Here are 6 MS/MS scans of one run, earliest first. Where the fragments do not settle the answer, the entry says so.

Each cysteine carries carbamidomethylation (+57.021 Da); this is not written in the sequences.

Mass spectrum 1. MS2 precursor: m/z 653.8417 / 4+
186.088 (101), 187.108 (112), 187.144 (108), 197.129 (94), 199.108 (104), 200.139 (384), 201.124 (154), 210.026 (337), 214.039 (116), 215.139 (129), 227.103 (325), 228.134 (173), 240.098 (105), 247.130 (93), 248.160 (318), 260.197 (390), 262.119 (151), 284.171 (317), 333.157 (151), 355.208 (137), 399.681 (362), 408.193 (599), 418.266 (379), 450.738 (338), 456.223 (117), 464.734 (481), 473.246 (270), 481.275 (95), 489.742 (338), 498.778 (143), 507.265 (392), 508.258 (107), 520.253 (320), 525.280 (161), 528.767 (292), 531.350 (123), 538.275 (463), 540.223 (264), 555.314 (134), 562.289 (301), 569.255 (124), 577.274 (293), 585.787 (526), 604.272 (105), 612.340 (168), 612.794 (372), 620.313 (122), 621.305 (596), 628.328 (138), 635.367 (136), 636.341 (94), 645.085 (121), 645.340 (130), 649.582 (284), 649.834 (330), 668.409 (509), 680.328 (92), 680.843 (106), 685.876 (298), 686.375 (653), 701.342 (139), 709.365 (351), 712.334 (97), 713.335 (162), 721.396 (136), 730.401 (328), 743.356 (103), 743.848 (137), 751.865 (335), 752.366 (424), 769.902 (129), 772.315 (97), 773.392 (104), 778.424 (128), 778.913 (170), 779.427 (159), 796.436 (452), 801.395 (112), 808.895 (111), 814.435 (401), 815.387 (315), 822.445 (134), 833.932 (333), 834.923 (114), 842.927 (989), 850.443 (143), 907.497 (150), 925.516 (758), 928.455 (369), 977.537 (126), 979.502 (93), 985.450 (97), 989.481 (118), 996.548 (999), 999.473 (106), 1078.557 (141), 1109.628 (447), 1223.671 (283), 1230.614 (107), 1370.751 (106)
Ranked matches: {"KSNAHYNLQNAFNLAEQHLGLTK with an M+1 precursor": "90%"}
Intensity explained: 58%
Protein match: Spectrin beta chain, non-erythrocytic 1 (SPTBN1, Q01082)
Peak annotations: {"y2": 248.160, "y4": 418.266, "y5": 531.350, "y6": 668.409, "y8": 925.516, "y9": 996.548, "y9^2+": 498.778, "y10": 1109.628, "y10^2+": 555.314, "y11": 1223.671, "y11^2+": 612.340, "y12": 1370.751, "y12^2+": 685.876, "y13^2+": 721.396, "y14^2+": 778.424, "b5": 538.275, "b6": 701.342, "b7": 815.387, "b7^2+": 408.193, "b8": 928.455, "b8^2+": 464.734, "b9^2+": 528.767, "b10^2+": 585.787, "b11^2+": 621.305, "b13^2+": 751.865, "y4-NH3^2+": 201.124, "y7-NH3": 779.427, "y8-H2O": 907.497, "y9-NH3": 979.502, "y14-NH3^2+": 769.902, "y15-NH3^2+": 833.932, "b2-NH3": 199.108, "b5-H2O": 520.253, "b7-NH3^2+": 399.681, "b8-NH3^2+": 456.223, "b10-NH3^2+": 577.274, "b11-NH3^2+": 612.794, "b13-NH3^2+": 743.356, "b15-H2O^2+": 834.923, "internal-NA": 186.088, "internal-LT-CO": 187.144, "internal-LT-H2O": 197.129, "internal-NL-CO": 200.139, "internal-LT": 215.139, "internal-NL": 228.134, "internal-FN": 262.119, "internal-NAF": 333.157, "y12^2+ isotope": 686.375, "b13^2+ isotope": 752.366}

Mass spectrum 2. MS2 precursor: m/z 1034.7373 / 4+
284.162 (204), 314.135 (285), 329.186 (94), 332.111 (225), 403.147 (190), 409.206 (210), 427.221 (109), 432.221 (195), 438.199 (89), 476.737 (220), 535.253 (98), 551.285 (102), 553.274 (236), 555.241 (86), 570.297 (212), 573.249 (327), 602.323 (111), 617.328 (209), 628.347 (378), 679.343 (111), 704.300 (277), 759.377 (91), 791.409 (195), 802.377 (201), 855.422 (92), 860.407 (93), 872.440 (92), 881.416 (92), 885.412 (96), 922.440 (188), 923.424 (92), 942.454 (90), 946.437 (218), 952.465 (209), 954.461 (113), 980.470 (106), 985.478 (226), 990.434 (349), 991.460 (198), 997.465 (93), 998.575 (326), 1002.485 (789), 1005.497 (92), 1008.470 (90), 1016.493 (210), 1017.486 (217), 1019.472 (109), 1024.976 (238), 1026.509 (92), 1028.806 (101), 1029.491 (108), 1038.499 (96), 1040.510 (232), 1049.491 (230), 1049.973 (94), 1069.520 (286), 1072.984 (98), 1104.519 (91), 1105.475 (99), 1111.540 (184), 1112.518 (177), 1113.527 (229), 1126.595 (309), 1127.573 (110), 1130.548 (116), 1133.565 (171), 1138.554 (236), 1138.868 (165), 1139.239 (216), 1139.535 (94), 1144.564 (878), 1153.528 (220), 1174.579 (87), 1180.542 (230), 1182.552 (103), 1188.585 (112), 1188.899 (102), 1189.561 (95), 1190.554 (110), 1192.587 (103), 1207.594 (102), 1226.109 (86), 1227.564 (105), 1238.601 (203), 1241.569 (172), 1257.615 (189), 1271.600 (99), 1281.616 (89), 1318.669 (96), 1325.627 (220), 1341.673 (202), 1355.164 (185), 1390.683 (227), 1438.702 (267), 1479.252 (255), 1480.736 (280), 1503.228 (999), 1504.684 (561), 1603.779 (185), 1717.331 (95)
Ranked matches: {"AVASEDMPESLPEAEQLLQQ[+0.9840]HAGIKDEIDGHQDSYQR": "45%", "AVASEDMPESLPEAEQLLQQHAGIKDEIDGHQDSYQR with an M+1 precursor": "30%", "AVASEDMPESLPEAEQLLQ[+0.9840]QHAGIKDEIDGHQDSYQR": "5%"}
Protein match: Spectrin beta chain, erythrocytic (SPTB, P11277)
Peak annotations (first sequence): {"y4": 553.274, "y8": 990.434, "y9": 1105.475, "y18^2+": 1049.491, "y19^2+": 1113.527, "y23^2+": 1355.164, "y24^2+": 1390.683, "y27^3+": 1040.510, "y28^2+": 1603.779, "y28^3+": 1069.520, "y29^3+": 1112.518, "y31^3+": 1188.585, "b4": 329.186, "b6": 573.249, "b7": 704.300, "b12": 1227.564, "y4-H2O": 535.253, "y19-H2O^2+": 1104.519, "y22-H2O^2+": 1281.616, "b6-H2O": 555.241}

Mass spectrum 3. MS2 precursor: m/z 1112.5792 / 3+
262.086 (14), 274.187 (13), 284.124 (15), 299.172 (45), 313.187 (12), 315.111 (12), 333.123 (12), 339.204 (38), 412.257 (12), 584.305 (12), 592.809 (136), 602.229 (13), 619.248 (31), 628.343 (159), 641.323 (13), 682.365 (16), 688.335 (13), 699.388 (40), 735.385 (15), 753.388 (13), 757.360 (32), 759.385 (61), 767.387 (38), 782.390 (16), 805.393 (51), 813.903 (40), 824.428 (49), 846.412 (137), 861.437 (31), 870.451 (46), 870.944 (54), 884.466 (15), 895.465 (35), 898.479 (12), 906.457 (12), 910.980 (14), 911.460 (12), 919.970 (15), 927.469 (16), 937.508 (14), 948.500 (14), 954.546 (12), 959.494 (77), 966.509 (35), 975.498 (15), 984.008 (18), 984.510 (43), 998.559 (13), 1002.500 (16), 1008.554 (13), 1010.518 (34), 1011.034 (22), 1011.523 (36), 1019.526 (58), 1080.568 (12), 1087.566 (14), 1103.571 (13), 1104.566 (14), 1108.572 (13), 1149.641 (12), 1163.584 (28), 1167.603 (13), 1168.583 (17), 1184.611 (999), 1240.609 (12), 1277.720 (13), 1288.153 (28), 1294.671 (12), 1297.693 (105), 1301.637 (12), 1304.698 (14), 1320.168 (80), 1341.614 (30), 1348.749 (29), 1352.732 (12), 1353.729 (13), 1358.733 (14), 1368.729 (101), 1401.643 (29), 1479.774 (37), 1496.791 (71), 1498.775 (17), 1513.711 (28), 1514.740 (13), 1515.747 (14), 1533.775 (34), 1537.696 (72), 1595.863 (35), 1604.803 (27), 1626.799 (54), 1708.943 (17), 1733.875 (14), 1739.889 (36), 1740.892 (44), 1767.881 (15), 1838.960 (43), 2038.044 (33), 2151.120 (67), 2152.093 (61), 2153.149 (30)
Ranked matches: {"CTATNAAGTTQSHVLLLVQALPQISMPQEVR with an M+1 precursor": "90%"}
Intensity explained: 70%
Protein match: Basement membrane-specific heparan sulfate proteoglycan core protein (HSPG2, P98160)
Peak annotations: {"y2": 274.187, "y5": 628.343, "y6": 759.385, "y7": 846.412, "y8": 959.494, "y9": 1087.566, "y10": 1184.611, "y10^2+": 592.809, "y11": 1297.693, "y12": 1368.729, "y13": 1496.791, "y14": 1595.863, "y15": 1708.943, "y25^2+": 1358.733, "b2": 262.086, "b3": 333.123, "b6": 619.248, "b15": 1513.711, "b15^2+": 757.360, "b16": 1626.799, "b16^2+": 813.903, "b17": 1739.889, "b17^2+": 870.451, "b18": 1838.960, "b18^2+": 919.970, "b19^2+": 984.008, "b20": 2038.044, "b20^2+": 1019.526, "b21": 2151.120, "y13-NH3": 1479.774, "b3-H2O": 315.111, "b6-NH3": 602.229, "b16-NH3^2+": 805.393, "b17-H2O^2+": 861.437, "b18-H2O^2+": 910.980, "b18-NH3^2+": 911.460, "b19-NH3^2+": 975.498, "b20-H2O^2+": 1010.518, "internal-VQA": 299.172, "internal-QAL": 313.187, "internal-LPQ": 339.204, "internal-LVQA": 412.257, "b19^2+ isotope": 984.510, "b17 isotope": 1740.892}

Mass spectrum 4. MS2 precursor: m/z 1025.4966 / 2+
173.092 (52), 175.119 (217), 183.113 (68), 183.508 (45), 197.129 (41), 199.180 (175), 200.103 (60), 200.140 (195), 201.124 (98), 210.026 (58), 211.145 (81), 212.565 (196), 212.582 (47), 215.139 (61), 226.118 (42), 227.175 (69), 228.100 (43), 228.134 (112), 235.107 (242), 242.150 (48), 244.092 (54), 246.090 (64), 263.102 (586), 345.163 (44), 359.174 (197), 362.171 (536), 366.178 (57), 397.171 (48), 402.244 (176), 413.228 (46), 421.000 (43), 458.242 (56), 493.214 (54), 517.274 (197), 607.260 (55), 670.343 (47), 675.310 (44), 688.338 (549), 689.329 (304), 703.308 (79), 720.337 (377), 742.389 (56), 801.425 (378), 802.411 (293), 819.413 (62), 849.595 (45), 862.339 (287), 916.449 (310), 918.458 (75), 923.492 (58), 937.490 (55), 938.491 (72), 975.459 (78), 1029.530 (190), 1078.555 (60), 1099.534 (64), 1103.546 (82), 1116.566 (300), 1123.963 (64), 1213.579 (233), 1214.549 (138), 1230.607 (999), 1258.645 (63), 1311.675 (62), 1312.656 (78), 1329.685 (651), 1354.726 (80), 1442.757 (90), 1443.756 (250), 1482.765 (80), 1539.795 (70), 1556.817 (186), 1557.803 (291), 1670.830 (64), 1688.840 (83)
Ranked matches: {"DFVMNLVNSLDIGNDNIR with an M+1 precursor": "90%"}
Intensity explained: 68%
Protein match: Collagen alpha-3(VI) chain (COL6A3, P12111)
Peak annotations: {"y1": 175.119, "y3": 402.244, "y4": 517.274, "y6": 688.338, "y7": 801.425, "y8": 916.449, "y9": 1029.530, "y10": 1116.566, "y11": 1230.607, "y12": 1329.685, "y13": 1442.757, "y14": 1556.817, "b2": 263.102, "b3": 362.171, "b4": 493.214, "b5": 607.260, "b6": 720.337, "b7": 819.413, "y10-NH3": 1099.534, "y11-NH3": 1213.579, "y12-H2O": 1311.675, "y12-NH3": 1312.656, "y14-NH3": 1539.795, "y15-NH3": 1670.830, "b6-NH3": 703.308, "a2": 235.107, "internal-SL-H2O": 183.113, "internal-NL-CO": 200.140, "internal-SL": 201.124, "internal-NL": 228.134, "internal-MN": 246.090, "internal-MNL": 359.174, "internal-VMNL": 458.242, "y13 isotope": 1443.756}

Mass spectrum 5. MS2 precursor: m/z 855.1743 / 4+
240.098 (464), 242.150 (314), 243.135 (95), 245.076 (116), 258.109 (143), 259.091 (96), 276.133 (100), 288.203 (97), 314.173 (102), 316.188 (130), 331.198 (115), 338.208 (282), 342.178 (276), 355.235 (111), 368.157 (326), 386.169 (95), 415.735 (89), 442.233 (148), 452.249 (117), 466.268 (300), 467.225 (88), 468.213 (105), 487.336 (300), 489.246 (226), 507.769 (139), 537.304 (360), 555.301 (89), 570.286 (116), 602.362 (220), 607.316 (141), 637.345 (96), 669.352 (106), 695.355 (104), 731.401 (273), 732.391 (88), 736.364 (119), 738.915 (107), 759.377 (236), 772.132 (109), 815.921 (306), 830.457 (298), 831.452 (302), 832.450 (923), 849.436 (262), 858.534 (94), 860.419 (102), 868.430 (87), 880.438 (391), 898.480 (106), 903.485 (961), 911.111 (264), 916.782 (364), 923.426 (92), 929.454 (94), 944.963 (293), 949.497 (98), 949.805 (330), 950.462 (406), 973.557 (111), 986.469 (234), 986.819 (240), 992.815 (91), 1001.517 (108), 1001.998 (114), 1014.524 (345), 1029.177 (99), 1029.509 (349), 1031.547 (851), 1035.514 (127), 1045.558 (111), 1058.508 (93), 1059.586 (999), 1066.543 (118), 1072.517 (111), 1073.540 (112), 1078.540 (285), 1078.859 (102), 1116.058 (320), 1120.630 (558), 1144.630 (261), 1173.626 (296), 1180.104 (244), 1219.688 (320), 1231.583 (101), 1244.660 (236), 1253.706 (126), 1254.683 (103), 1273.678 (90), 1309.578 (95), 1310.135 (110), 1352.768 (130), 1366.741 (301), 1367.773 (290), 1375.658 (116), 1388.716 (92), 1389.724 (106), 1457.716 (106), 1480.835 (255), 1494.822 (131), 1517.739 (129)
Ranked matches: {"ALEQQVEEMKTQLEELEDELQATEDAKLR with an M+1 precursor": "90%"}
Intensity explained: 49%
Protein match: Myosin-9 (MYH9, P35579)
Peak annotations: {"y2": 288.203, "y4": 487.336, "y5": 602.362, "y6": 731.401, "y7": 832.450, "y8": 903.485, "y8^2+": 452.249, "y9": 1031.547, "y10": 1144.630, "y11": 1273.678, "y11^2+": 637.345, "y12": 1388.716, "y13": 1517.739, "y13^2+": 759.377, "y14^2+": 815.921, "y15^2+": 880.438, "y16^2+": 944.963, "y17^2+": 1001.517, "y19^2+": 1116.058, "y20^2+": 1180.104, "y22^2+": 1310.135, "y23^3+": 916.782, "y24^3+": 949.805, "b3": 314.173, "b4": 442.233, "b5": 570.286, "b6": 669.352, "b16^2+": 950.462, "b18^2+": 1072.517, "y9-NH3": 1014.524, "y9-NH3^2+": 507.769, "internal-EQ-H2O": 240.098, "internal-QL": 242.150, "internal-LE": 243.135, "internal-ED": 245.076, "internal-EQ": 258.109, "internal-EE": 259.091, "internal-EQQ-H2O": 368.157, "internal-EQQ": 386.169, "internal-MKTQ": 489.246, "y12 isotope": 1389.724}

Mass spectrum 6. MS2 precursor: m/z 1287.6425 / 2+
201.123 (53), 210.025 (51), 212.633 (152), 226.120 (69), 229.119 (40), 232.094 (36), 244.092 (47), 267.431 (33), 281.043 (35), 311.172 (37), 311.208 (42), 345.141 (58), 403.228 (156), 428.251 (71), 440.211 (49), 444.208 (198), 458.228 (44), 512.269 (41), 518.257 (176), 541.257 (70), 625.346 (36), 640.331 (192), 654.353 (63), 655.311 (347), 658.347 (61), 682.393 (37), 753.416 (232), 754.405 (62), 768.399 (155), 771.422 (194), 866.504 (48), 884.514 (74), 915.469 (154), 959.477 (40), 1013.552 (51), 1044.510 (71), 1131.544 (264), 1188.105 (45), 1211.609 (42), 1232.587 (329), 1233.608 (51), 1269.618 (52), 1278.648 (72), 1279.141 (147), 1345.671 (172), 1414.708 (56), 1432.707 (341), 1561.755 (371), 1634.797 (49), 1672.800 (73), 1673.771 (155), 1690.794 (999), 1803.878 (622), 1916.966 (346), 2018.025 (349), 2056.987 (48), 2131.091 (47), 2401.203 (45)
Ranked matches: {"VTQN[+0.9840]LTLIEESLTSEFIHDIDR": "85%"}
Mass error: -6.1 ppm
Intensity explained: 86%
Protein match: Pigment epithelium-derived factor (SERPINF1, P36955)
Peak annotations: {"y3": 403.228, "y4": 518.257, "y5": 655.311, "y6": 768.399, "y7": 915.469, "y8": 1044.510, "y9": 1131.544, "y10": 1232.587, "y11": 1345.671, "y12": 1432.707, "y13": 1561.755, "y14": 1690.794, "y15": 1803.878, "y16": 1916.966, "y17": 2018.025, "y18": 2131.091, "b2": 201.123, "b4": 444.208, "b6": 658.347, "b7": 771.422, "b8": 884.514, "b9": 1013.552, "y12-H2O": 1414.708, "y14-H2O": 1672.800, "y14-NH3": 1673.771, "b3-H2O": 311.172, "b6-H2O": 640.331, "b7-H2O": 753.416, "b7-NH3": 754.405, "b8-H2O": 866.504, "b11-H2O": 1211.609, "parent-H2O^2+": 1278.648, "parent-NH3^2+": 1279.141, "internal-N[+0.9840]L": 229.119, "internal-QN[+0.9840]": 244.092, "internal-TQN[+0.9840]": 345.141, "internal-TQN[+0.9840]L": 458.228}

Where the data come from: Organism: Homo sapiens. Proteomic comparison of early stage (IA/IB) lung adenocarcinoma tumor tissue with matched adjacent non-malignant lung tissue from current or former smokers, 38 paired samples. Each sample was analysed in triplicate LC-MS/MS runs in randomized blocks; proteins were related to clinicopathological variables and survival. Sample conditions: material: lung tissue; clinical group: adjacent non-malignant lung tissue; method: nanoLC-MS/MS, Q Exactive Plus, data-dependent, label-free. Proteins were proteolysed with trypsin. Spectra were acquired by HCD fragmentation.